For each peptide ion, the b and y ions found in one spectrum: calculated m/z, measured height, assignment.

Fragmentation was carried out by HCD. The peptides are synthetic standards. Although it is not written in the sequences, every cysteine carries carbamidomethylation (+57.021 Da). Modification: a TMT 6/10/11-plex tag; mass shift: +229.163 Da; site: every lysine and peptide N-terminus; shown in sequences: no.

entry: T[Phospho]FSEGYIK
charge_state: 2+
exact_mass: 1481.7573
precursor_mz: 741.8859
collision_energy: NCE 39
peaks:
  - [376.276, 100, "y1"]
  - [411.184, 21, "b1"]
  - [489.360, 44, "y2"]
  - [652.423, 16, "y3"]
  - [709.445, 48, "y4"]
  - [774.327, 1, "b4"]
  - [831.349, 2, "b5"]
  - [838.487, 14, "y5"]
  - [925.519, 24, "y6"]
  - [994.412, 2, "b6"]
  - [1072.588, 21, "y7"]
  - [1107.496, 1, "b7"]

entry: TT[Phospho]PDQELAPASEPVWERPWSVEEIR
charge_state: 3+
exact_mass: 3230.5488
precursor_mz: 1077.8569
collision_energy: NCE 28
peaks:
  - [175.119, 7, "y1"]
  - [288.203, 20, "y2"]
  - [331.218, 5, "b1"]
  - [417.246, 5, "y3"]
  - [512.232, 52, "b2"]
  - [586.315, 7, "y9++"]
  - [724.312, 10, "b4"]
  - [743.875, 1, "y11++"]
  - [841.936, 27, "y13++"]
  - [852.370, 2, "b5"]
  - [981.413, 4, "b6"]
  - [1015.521, 8, "y8"]
  - [1034.018, 13, "y17++"]
  - [1069.537, 10, "y18++"]
  - [1094.497, 3, "b7"]
  - [1109.025, 2, "b17++"]
  - [1126.079, 6, "y19++"]
  - [1165.534, 7, "b8"]
  - [1190.600, 3, "y20++"]
  - [1254.630, 21, "y21++"]
  - [1360.669, 100, "y23++"]
  - [1472.684, 4, "b23++"]
  - [1529.226, 2, "b24++"]
  - [1549.698, 3, "b12"]

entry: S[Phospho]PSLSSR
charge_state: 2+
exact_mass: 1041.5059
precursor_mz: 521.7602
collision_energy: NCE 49
peaks:
  - [175.119, 100, "y1"]
  - [262.151, 11, "y2"]
  - [349.183, 14, "y3"]
  - [397.169, 11, "b1"]
  - [462.267, 7, "y4"]
  - [549.299, 13, "y5"]
  - [646.352, 27, "y6"]